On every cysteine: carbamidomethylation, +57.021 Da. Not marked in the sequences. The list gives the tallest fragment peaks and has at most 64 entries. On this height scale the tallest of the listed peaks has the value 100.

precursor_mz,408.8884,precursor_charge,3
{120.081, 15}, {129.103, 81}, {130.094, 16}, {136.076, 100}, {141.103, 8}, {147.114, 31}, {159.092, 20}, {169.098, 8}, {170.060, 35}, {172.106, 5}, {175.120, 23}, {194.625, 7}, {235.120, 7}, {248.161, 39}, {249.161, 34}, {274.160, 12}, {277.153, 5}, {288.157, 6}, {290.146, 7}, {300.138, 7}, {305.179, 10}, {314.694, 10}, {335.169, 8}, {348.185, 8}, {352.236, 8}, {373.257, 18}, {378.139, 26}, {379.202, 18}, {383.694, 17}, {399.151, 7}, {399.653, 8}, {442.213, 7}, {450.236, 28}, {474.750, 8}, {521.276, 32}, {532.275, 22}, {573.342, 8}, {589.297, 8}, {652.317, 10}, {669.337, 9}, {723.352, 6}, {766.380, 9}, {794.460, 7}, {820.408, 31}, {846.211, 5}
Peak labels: 147.114 = y1 +K | 248.161 = y2 +T | 379.202 = y3 +M | 450.236 = y4 +A | 521.276 = y5 +A | 652.317 = y6 +M | 723.352 = y7 +A | 820.408 = y8 +P | 474.750 = y9 2+ +K | 277.153 = b2 +YL | 573.342 = b5 +KPA | 129.103 = y1-H2O | 249.161 = a2 | 141.103 = internal PA-CO | 169.098 = internal PA | 300.138 = internal PAM | 442.213 = internal PAMAA | 136.076 = immonium Y
Candidate: YLKPAMAAMTK
Probability: 99%
Competing matches: none found
Mods: none
Error: +2.2 ppm
Explained intensity: 58%
Taxon: Brucella abortus
Neutral mass: 1223.643 Da
Residues whose order the peaks leave open: Y1-L2

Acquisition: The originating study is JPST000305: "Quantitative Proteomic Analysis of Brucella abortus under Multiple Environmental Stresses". The sample derives from Brucella abortus. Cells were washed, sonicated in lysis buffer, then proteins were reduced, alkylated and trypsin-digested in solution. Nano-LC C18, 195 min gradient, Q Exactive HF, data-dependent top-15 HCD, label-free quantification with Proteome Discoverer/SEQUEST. Conditions of this sample: strain: 104-M; material: cells. The peptides come from proteins digested with trypsin.